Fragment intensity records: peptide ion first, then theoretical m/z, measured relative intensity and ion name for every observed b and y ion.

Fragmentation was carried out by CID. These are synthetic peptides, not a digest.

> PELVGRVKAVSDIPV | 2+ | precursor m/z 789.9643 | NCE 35
328.223,0.020 y(3)
340.187,0.030 b(3)
439.255,0.020 b(4)
525.327,0.020 b(10) 2+
568.843,0.020 b(11) 2+
626.356,0.080 b(12) 2+
652.378,0.030 b(6)
676.917,0.020 y(13) 2+
682.898,1.000 b(13) 2+
700.388,0.010 y(7)
731.425,0.070 b(14) 2+
751.446,0.060 b(7)
879.541,0.070 b(8)
927.551,0.030 y(9)
950.578,0.030 b(9)
1049.647,0.140 b(10)
1140.674,0.020 y(11)
1251.706,0.090 b(12)
1364.790,0.270 b(13)

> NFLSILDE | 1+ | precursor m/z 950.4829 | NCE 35
375.203,0.057 b(3)
462.235,0.086 b(4)
489.255,0.100 y(4)
575.319,0.443 b(5)
576.288,0.229 y(5)
688.403,0.843 b(6)
689.372,0.129 y(6)
803.430,1.000 b(7)
836.440,0.129 y(7)

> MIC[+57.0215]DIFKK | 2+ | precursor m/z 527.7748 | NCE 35
245.132,0.120 b(2)
275.208,0.030 y(2)
405.162,0.200 b(3)
422.276,0.070 y(3)
462.255,0.160 y(7) 2+
520.189,0.090 b(4)
535.360,0.090 y(4)
633.273,0.060 b(5)
650.387,0.150 y(5)
780.342,0.060 b(6)
810.418,1.000 y(6)
908.437,0.020 b(7)
923.502,0.110 y(7)

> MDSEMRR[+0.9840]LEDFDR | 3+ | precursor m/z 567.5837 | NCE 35
175.119,0.020 y(1)
219.111,0.040 y(3) 2+
247.075,0.170 b(2)
334.107,0.020 b(3)
437.214,0.110 y(3)
454.192,0.040 b(7) 2+
463.149,0.040 b(4)
476.230,0.220 y(7) 2+
510.734,0.070 b(8) 2+
552.241,0.240 y(4)
554.281,0.180 y(8) 2+
594.190,0.020 b(5)
619.801,0.250 y(9) 2+
632.768,0.040 b(10) 2+
681.284,0.120 y(5)
684.322,0.140 y(10) 2+
706.303,0.070 b(11) 2+
727.838,1.000 y(11) 2+
763.816,0.100 b(12) 2+
785.352,0.710 y(12) 2+
794.368,0.030 y(6)

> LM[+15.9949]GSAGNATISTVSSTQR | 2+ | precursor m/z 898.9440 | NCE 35
303.178,0.020 y(2)
318.148,0.010 b(3)
404.225,0.050 y(3)
405.180,0.020 b(4)
476.217,0.020 b(5)
491.257,0.100 y(4)
533.239,0.010 b(6)
578.289,0.590 y(5)
647.282,0.050 b(7)
677.358,0.170 y(6)
696.857,0.010 y(14) 2+
718.319,0.090 b(8)
768.884,0.100 y(16) 2+
778.405,0.210 y(7)
819.367,0.060 b(9)
842.402,0.050 y(17) 2+
865.437,1.000 y(8)
932.451,0.140 b(10)
978.521,0.300 y(9)
1019.483,0.040 b(11)
1079.569,0.460 y(10)
1120.530,0.030 b(12)
1150.606,0.260 y(11)
1219.599,0.120 b(13)
1264.649,0.120 y(12)
1306.631,0.030 b(14)
1321.671,0.250 y(13)
1392.708,0.120 y(14)
1393.663,0.030 b(15)
1479.740,0.020 y(15)
1536.761,0.190 y(16)
1622.769,0.030 b(17)

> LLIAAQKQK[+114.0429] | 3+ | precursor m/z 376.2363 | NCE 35
227.175,0.310 b(2)
259.158,0.010 y(3) 2+
261.156,0.040 y(1)
323.188,0.030 y(4) 2+
340.259,0.210 b(3)
358.706,0.150 y(5) 2+
369.747,0.120 b(7) 2+
389.214,0.010 y(2)
394.225,0.170 y(6) 2+
411.297,0.050 b(4)
433.777,0.020 b(8) 2+
450.767,1.000 y(7) 2+
482.334,0.020 b(5)
507.309,0.310 y(8) 2+
517.309,0.040 y(3)
610.392,0.010 b(6)
645.368,0.020 y(4)
716.405,0.030 y(5)

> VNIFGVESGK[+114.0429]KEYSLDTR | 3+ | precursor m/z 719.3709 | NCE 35
214.119,0.070 b(2)
276.167,0.250 y(2)
327.203,0.090 b(3)
391.194,0.020 y(3)
474.271,0.030 b(4)
504.278,0.030 y(4)
506.259,0.050 y(8) 2+
531.293,0.030 b(5)
591.310,0.090 y(5)
627.328,0.030 y(9) 2+
630.361,0.040 b(6)
637.349,0.010 b(11) 2+
655.839,0.050 y(10) 2+
699.355,0.130 y(11) 2+
701.870,0.070 b(12) 2+
754.373,0.110 y(6)
759.404,0.020 b(7)
763.876,0.130 y(12) 2+
783.402,0.040 b(13) 2+
813.410,0.130 y(13) 2+
826.918,0.040 b(14) 2+
841.921,1.000 y(14) 2+
846.436,0.010 b(8)
883.416,0.070 y(7)
915.455,0.650 y(15) 2+
940.973,0.230 b(16) 2+
971.997,0.290 y(16) 2+
1011.511,0.010 y(8)
1029.019,0.060 y(17) 2+
1145.595,0.020 b(10)

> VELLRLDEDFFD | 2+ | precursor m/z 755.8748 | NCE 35
229.118,0.030 b(2)
281.113,0.090 y(2)
342.202,0.060 b(3)
428.182,0.040 y(3)
455.286,0.020 b(4)
484.774,0.030 b(8) 2+
528.735,0.010 y(8) 2+
542.288,0.020 b(9) 2+
543.209,0.060 y(4)
585.277,0.050 y(9) 2+
611.388,0.090 b(5)
615.822,0.180 b(10) 2+
641.819,0.280 y(10) 2+
672.251,0.110 y(5)
689.356,1.000 b(11) 2+
706.341,0.070 y(11) 2+
724.472,0.190 b(6)
787.278,0.030 y(6)
839.499,0.070 b(7)
900.362,0.040 y(7)
968.541,0.100 b(8)
1056.463,0.040 y(8)
1083.568,0.090 b(9)
1169.547,0.040 y(9)
1230.636,0.320 b(10)
1282.631,0.060 y(10)

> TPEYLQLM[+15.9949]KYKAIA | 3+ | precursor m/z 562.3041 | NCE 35
199.108,0.074 b(2)
203.139,0.019 y(2)
328.150,0.056 b(3)
347.218,0.019 y(6) 2+
402.271,0.037 y(4)
420.736,0.037 y(7) 2+
477.278,0.130 y(8) 2+
491.214,0.093 b(4)
541.307,1.000 y(9) 2+
597.849,0.185 y(10) 2+
604.298,0.111 b(5)
642.321,0.037 b(10) 2+
679.381,0.370 y(11) 2+
693.429,0.056 y(6)
706.368,0.056 b(11) 2+
732.356,0.074 b(6)
741.887,0.130 b(12) 2+
743.902,0.648 y(12) 2+
792.429,0.204 y(13) 2+
798.429,0.148 b(13) 2+
840.465,0.019 y(7)
845.440,0.019 b(7)
992.476,0.019 b(8)

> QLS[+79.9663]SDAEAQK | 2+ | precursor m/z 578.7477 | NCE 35
242.150,0.070 b(2)
275.171,0.110 y(2)
346.208,0.480 y(3)
374.677,0.010 y(7) 2+
409.148,0.110 b(3)
458.176,0.070 y(8) 2+
475.251,0.310 y(4)
496.180,0.220 b(4)
514.718,0.120 y(9) 2+
546.288,1.000 y(5)
611.207,0.040 b(5)
661.315,0.230 y(6)
682.244,0.020 b(6)
748.347,0.160 y(7)
811.287,0.040 b(7)
882.324,0.010 b(8)
915.346,0.220 y(8)
1010.383,0.030 b(9)
1028.430,0.010 y(9)

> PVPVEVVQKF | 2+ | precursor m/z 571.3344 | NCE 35
166.086,0.020 y(1)
197.128,0.200 b(2)
294.181,0.040 y(2)
393.250,0.010 b(4)
422.240,0.020 y(3)
424.747,0.020 y(7) 2+
473.274,0.850 y(8) 2+
488.795,0.140 b(9) 2+
521.308,0.060 y(4)
522.292,0.040 b(5)
522.808,0.020 y(9) 2+
620.377,0.020 y(5)
621.361,0.140 b(6)
720.429,0.040 b(7)
749.419,0.050 y(6)
848.488,0.080 y(7)
945.540,1.000 y(8)
976.583,0.050 b(9)

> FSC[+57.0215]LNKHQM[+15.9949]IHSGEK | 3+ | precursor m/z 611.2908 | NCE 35
235.108,0.087 b(2)
276.155,0.065 y(2)
333.177,0.022 y(3)
375.684,0.043 b(6) 2+
395.138,0.065 b(3)
420.209,0.130 y(4)
473.227,0.109 y(8) 2+
508.222,0.217 b(4)
541.756,0.239 y(9) 2+
557.268,0.304 y(5)
581.760,0.174 b(9) 2+
605.803,0.043 y(10) 2+
622.265,0.065 b(5)
638.302,0.043 b(10) 2+
662.825,0.370 y(11) 2+
670.352,0.109 y(6)
706.832,0.196 b(11) 2+
719.367,0.587 y(12) 2+
750.360,0.087 b(6)
778.858,0.065 b(13) 2+
799.382,0.891 y(13) 2+
817.387,0.130 y(7)
842.898,1.000 y(14) 2+
843.380,0.326 b(14) 2+
887.419,0.043 b(7)
945.446,0.087 y(8)
1082.505,0.065 y(9)

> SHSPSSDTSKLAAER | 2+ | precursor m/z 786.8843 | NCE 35
225.098,0.060 b(2)
304.162,0.020 y(2)
312.130,0.170 b(3)
375.199,0.020 y(3)
446.236,0.060 y(4)
539.280,0.020 y(10) 2+
559.320,0.060 y(5)
583.247,0.050 b(6)
631.323,0.300 y(12) 2+
674.839,0.720 y(13) 2+
687.415,0.020 y(6)
698.274,0.080 b(7)
699.828,0.030 b(14) 2+
743.368,0.050 y(14) 2+
774.447,0.040 y(7)
875.495,0.150 y(8)
990.521,0.040 y(9)
1014.449,0.030 b(10)
1077.553,0.050 y(10)
1127.533,0.020 b(11)
1164.585,0.040 y(11)
1198.570,0.020 b(12)
1261.638,1.000 y(12)
1269.607,0.010 b(13)
1348.670,0.260 y(13)
1398.650,0.050 b(14)